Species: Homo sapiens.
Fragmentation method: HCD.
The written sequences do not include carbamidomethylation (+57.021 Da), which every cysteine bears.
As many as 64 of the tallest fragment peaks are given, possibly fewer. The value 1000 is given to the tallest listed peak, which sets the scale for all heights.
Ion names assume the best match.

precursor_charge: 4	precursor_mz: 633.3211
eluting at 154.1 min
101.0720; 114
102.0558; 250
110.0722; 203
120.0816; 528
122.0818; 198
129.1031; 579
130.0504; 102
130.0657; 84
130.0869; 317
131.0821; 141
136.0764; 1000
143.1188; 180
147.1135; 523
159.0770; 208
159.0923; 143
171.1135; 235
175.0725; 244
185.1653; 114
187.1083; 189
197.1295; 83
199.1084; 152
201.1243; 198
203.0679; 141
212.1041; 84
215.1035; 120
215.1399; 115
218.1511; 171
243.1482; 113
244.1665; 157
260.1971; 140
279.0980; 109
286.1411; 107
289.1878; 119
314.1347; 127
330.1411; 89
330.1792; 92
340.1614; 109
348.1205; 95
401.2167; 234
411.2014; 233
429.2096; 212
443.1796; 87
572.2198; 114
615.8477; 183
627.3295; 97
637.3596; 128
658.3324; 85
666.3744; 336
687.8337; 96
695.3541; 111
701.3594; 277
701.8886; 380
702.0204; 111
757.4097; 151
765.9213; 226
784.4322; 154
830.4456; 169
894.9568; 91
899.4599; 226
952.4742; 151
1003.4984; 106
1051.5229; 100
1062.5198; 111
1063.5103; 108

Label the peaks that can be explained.
y1-H2O 129.1031
y1 147.1135
y13++ 701.8886
y12++ 666.3744
y1-NH3 130.0869
y19+++ 701.3594
Imm-E 102.0558
a6 401.2167
b6-H2O 411.2014
y14++ 765.9213
b6 429.2096
b2 159.0770
y2-NH3 201.1243
y11++ 615.8477
y2 218.1511
y15++ 830.4456
y17++ 952.4742
y14-NH3++ 757.4097
a2 131.0821
int PTD 314.1347
y3 289.1878
Imm-Q 101.0720
int PTDEE 572.2198
y19++ 1051.5229
y16++ 894.9568
b5 330.1411
int PTDE 443.1796

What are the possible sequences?
ASGGGVPTDEEQATGLEREIMLAAK
Certainty: secure, 99%